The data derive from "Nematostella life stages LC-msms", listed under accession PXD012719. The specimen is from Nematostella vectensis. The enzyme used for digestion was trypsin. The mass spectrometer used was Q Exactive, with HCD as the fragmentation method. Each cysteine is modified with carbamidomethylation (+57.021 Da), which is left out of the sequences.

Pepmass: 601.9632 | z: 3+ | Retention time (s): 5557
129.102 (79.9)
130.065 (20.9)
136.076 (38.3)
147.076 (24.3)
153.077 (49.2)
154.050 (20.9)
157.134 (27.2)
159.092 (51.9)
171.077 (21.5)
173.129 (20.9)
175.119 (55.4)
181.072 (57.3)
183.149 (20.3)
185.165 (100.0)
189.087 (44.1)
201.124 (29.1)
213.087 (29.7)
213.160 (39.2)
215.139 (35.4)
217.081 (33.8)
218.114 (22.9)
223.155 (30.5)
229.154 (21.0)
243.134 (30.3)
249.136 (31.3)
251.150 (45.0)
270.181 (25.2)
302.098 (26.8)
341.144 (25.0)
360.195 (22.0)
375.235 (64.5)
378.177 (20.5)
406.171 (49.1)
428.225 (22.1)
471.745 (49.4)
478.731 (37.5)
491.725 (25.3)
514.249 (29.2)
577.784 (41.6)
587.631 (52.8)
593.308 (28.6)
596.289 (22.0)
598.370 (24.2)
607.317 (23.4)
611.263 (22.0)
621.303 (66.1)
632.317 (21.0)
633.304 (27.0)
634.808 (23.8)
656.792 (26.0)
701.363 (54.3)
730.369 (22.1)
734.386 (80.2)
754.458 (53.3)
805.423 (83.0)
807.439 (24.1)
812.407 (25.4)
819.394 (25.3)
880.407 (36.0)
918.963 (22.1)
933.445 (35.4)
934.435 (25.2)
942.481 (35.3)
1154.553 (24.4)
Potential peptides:
1. [Carbamyl]-HLEINPDHAIMDSLR (very likely)
Modifications: carbamylation on the N-terminus | Matched intensity: 33% | Protein match: Histidine kinase/HSP90-like ATPase domain-containing protein (NEMVEDRAFT_v1g178640, A7RJ66) | Taxon: Nematostella vectensis | Observed mass: 1802.868 Da | Order not fixed by the main ion series: L2-I4, P6-D7, M11-D12, S13-L14
Identified fragments:
| m/z | ion |
|---|---|
| 175.119 | y1 +R |
| 375.235 | y3 +SL |
| 621.303 | y5 +MD |
| 734.386 | y6 +I |
| 805.423 | y7 +A |
| 942.481 | y8 +H |
| 471.745 | y8^2 |
| 1154.553 | y10 +PD |
| 577.784 | y10^2 |
| 634.808 | y11^2 +N |
| 812.407 | y14^2 +LEI |
| 181.072 | b1 +[Carbamyl]-H |
| 632.317 | b5-H2O |
| 633.304 | b5-NH3 |
| 491.725 | b8-NH3^2 |
| 153.077 | a1 |
| 596.289 | p-NH3^3 |